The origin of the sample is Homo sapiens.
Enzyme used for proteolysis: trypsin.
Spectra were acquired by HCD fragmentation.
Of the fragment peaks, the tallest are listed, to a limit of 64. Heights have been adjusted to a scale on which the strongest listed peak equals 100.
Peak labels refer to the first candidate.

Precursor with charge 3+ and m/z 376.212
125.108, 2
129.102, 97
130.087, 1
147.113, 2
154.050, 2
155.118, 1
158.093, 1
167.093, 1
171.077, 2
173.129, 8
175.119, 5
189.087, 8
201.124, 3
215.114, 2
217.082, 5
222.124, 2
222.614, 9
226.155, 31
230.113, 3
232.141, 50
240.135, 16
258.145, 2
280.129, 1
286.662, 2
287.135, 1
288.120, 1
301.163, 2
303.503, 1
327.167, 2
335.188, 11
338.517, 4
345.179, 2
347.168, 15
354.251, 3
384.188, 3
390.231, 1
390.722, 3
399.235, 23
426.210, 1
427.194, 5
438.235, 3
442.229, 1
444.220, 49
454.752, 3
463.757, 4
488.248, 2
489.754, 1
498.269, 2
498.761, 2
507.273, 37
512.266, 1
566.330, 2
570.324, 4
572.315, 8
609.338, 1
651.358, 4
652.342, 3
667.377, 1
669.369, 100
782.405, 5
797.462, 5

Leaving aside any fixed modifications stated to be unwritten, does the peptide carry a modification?
The answer is yes: deamidation on N8.

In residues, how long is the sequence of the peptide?
10 amino acid residues.

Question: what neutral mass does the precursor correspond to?
By the relation M = (m/z − 1.00728) × 3, M is 1125.614 Da.

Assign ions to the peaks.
{"y6": 669.369, "y2": 232.141, "y4": 444.220, "y9++": 507.273, "int. KP": 226.155, "y7++": 399.235, "int. EK-H2O": 240.135, "y3": 347.168, "y6++": 335.188, "y4++": 222.614, "a2": 173.129, "y5": 572.315, "int. SE-CO": 189.087, "y1": 175.119, "int. SE": 217.082, "y4-NH3": 427.194, "y7": 797.462, "y9+++": 338.517, "y8++": 463.757, "y6-NH3": 652.342, "b2": 201.124, "y7-NH3++": 390.722, "y8-H2O++": 454.752, "int. KPK": 354.251, "int. PKPN[+0.9840]": 438.235, "int. EK": 258.145, "y9-H2O++": 498.269, "int. SEK": 345.179, "int. SEK-H2O": 327.167, "y5++": 286.662, "y2-NH3": 215.114, "y9-NH3++": 498.761, "int. SEKP": 442.229, "y4-H2O": 426.210, "y1-NH3": 158.093}

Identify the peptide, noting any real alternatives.
* LSEKPKPN[+0.9840]GR | 99%